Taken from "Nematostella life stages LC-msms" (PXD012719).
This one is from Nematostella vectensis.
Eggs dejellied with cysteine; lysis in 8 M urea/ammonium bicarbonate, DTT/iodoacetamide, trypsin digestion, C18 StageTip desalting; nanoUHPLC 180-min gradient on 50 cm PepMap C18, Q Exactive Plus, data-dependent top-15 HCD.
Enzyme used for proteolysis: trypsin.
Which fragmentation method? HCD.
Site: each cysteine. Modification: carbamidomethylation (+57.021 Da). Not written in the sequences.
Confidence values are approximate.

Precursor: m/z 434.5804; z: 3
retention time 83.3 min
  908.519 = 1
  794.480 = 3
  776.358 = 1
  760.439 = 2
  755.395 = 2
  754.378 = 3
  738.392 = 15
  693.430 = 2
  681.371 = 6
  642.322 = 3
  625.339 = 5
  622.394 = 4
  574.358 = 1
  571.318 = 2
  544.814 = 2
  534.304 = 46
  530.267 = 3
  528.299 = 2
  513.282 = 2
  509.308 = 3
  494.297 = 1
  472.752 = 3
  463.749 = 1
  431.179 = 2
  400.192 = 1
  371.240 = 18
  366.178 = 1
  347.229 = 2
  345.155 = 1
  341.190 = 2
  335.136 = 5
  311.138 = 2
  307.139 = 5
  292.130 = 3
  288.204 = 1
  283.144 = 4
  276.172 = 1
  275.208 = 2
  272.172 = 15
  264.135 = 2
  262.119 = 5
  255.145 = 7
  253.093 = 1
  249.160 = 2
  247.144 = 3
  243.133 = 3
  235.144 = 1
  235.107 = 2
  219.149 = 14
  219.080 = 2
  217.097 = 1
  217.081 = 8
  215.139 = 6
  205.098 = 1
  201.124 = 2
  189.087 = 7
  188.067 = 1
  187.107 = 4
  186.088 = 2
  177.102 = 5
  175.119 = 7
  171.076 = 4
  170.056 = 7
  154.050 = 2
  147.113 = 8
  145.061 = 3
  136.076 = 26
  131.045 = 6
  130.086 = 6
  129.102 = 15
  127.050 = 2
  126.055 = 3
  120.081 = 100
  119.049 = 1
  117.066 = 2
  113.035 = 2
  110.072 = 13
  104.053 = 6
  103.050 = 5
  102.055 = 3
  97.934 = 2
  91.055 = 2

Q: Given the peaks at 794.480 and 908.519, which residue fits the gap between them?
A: They sit 114.039 apart, and that matches asparagine (N) (residue mass 114.043).

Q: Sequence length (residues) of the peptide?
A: The peptide has 11 residues.

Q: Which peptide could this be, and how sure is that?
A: FVFNTALSFKK (secure, 99%)

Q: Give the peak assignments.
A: {"120.08": "imm(F)", "129.10": "y1-H2O", "219.15": "a2", "147.11": "y1", "130.09": "y1-NH3", "622.39": "y5", "509.31": "y4", "247.14": "b2", "794.48": "y7", "693.43": "y6", "275.21": "y2", "528.30": "y9 2+", "908.52": "y8"}

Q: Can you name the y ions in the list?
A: y1, y2, y4, y5, y6, y7, y8 and y9.

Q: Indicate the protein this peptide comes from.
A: Long-chain-fatty-acid--CoA ligase (NEMVEDRAFT_v1g239941, A7RQC0), residues 377 to 387.